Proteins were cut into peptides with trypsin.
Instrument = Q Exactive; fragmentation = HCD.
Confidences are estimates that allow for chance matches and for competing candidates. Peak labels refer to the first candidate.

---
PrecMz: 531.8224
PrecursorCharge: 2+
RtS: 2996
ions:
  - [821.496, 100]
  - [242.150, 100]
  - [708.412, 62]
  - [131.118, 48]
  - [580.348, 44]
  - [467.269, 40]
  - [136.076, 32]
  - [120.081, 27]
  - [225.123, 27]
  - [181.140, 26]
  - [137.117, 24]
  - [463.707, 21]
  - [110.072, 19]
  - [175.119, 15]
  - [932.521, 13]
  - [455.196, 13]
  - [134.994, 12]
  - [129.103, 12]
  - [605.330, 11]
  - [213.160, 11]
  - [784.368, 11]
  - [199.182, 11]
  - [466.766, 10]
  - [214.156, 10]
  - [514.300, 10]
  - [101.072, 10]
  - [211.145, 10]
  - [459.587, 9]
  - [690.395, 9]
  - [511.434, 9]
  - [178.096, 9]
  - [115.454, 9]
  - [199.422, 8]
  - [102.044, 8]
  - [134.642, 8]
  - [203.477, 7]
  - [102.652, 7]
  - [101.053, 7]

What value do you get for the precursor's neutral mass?
1061.630 Da, from (m/z − 1.00728) × 2.

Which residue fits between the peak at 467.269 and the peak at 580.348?
A gap of 113.079 fits leucine or isoleucine (L/I), residue mass 113.084.

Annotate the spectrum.
181.140 [y1], 467.269 [y4], 580.348 [y5], 708.412 [y6], 821.496 [y7], 242.150 [b2], 690.395 [y6-H2O], 932.521 [y8-NH3], 466.766 [y8-NH3++], 225.123 [b2-NH3], 214.156 [a2], 101.072 [imm Q]

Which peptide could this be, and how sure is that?
LQIQLSAQR[Label:13C(6)]
Estimated confidence: 99%

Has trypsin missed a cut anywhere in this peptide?
It has none.

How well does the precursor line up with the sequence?
The calculated m/z is 531.8217, so the error is +1.3 ppm.

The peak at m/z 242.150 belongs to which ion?
m/z 242.150: b2, the first 2 residues (LQ), charge 1+.